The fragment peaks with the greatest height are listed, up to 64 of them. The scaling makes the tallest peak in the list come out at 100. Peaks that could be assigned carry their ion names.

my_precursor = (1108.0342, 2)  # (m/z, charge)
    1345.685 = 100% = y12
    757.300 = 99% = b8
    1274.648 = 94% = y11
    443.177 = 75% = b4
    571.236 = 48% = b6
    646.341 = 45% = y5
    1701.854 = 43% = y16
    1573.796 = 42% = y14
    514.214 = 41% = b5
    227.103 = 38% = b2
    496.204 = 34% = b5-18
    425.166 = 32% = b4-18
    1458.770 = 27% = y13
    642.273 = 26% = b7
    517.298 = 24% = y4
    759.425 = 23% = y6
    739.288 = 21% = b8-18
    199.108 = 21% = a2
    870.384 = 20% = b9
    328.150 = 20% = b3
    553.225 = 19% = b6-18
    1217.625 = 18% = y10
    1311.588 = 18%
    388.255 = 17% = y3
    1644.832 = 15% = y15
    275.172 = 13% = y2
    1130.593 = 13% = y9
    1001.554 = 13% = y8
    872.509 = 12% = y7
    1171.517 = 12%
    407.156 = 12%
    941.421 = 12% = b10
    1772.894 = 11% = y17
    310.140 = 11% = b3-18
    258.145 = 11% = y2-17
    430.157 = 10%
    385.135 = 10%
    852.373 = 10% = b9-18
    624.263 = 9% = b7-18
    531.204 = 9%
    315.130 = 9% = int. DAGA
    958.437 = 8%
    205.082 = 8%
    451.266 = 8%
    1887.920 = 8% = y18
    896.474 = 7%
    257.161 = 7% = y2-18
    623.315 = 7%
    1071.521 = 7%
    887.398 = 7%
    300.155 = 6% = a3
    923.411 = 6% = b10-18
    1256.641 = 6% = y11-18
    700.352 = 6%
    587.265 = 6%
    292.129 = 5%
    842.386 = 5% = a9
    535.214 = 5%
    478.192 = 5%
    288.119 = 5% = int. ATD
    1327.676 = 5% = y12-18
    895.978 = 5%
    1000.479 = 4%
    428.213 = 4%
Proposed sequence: (+26.02)-EATDAGADIAGSEELIEEIQK (prob. 0.85)
PTMs: an acetaldehyde adduct on the N-terminus | Source protein: Large ribosomal subunit protein uL1 (rplA, P36236) | Protein's organism: Synechocystis sp. | Measured neutral mass: 2214.054 Da | Order not fixed by the main ion series: E1-A2, Q20-K21

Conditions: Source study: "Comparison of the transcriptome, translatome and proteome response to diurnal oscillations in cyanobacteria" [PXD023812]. The sample comes from Synechocystis sp. PCC 6803 substr. GT-I. The sample: strain: PCC 6803 substrain GT-I; material: cells; medium: BG-11; setting: turbidostat photobioreactor, artificial day-night light regime, 7% CO2. Protein digestion was performed with trypsin. Mass spectrometer Q Exactive HF, fragmentation HCD.